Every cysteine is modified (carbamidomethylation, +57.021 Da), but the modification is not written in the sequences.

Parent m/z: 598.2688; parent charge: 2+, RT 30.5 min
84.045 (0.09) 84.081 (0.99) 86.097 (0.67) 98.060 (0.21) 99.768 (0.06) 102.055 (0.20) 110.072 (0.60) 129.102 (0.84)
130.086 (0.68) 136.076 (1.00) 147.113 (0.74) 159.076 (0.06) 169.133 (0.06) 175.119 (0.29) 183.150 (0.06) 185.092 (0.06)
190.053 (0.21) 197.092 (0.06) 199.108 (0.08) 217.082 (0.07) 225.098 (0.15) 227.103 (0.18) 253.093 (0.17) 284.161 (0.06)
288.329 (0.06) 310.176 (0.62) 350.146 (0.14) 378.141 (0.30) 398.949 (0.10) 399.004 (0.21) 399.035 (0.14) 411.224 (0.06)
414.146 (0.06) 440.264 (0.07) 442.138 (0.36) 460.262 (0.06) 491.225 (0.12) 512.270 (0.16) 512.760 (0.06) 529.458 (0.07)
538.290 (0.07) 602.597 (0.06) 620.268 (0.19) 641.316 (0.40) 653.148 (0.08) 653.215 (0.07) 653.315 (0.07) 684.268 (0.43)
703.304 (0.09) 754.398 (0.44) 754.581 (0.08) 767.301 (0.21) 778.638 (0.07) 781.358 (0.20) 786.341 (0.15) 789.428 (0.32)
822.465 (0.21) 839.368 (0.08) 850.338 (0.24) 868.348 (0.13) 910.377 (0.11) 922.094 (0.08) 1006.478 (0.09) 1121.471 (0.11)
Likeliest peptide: [Acetyl]-M[Oxidation]DHLETTYK, probability 99%
Mods: acetylation on the N-terminus and oxidation on M1
Calculated mass: 1194.5227 Da
Intensity explained: 70%
Protein: Putative mitochondrial carrier (A0A3Q0KTZ0)
Stretches of unproven order: D2-H3
Matched peaks: immonium E-H2O at 84.045; immonium K-NH3 at 84.081; immonium L/I at 86.097; immonium E at 102.055; immonium H at 110.072; y1-H2O at 129.102; y1-NH3 at 130.086; immonium Y at 136.076; y1 at 147.113; b1 at 190.053; int DH-CO at 225.098; int DH at 253.093; y2 at 310.176; b3-CH4SO at 378.141; y3 at 411.224; a3 at 414.146; b3 at 442.138; b4-CH4SO at 491.225; y4 at 512.270; b5-CH4SO at 620.268; y5 at 641.316; b5 at 684.268; y6 at 754.398; b6-H2O at 767.301; b7-H2O at 868.348; y8 at 1006.478

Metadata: organism=Schistosoma mansoni. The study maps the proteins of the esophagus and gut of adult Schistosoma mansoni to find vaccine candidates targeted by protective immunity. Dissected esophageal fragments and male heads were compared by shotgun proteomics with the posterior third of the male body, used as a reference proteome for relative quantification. Conditions of this sample: material: esophageal fragment; time: adult, 45 days after mouse infection. The proteins were cleaved with trypsin.